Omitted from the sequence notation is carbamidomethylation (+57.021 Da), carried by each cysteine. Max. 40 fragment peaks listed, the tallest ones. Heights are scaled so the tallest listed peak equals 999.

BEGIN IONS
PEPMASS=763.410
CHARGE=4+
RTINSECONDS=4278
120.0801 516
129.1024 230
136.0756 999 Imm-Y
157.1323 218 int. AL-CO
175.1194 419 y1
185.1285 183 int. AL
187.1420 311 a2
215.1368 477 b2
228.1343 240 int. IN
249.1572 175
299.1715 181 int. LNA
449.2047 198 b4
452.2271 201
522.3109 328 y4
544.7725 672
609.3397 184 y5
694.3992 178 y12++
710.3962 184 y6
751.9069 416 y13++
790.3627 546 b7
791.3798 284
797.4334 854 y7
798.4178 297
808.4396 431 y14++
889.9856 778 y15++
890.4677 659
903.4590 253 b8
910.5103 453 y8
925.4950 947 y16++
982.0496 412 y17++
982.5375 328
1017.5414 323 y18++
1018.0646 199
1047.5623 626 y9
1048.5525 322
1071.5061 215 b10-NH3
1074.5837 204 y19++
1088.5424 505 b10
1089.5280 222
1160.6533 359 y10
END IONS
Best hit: ITSM[+15.9949]INNLNALAYLDQVLHISTSPLHR
Est. probability: 99%
Alternative assignments: none close
Mods: oxidation on M4
Elemental formula: C134H220N38O41S
Calculated mass: 3049.6019 Da
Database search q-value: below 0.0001
Neutral mass: 3049.611 Da
Residues whose order the peaks leave open: I1-T2, S3-M4, I5-N7, Q16-V17, P24-H26

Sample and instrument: The origin of the sample is Arabidopsis thaliana. Conditions of this sample: strain: Col-0; material: seedling nuclei; time: 15-day-old seedlings; medium: MS medium with 1% sucrose; extract: nuclear protein extract. The proteins had been digested by trypsin. Spectrometer: Q Exactive Plus.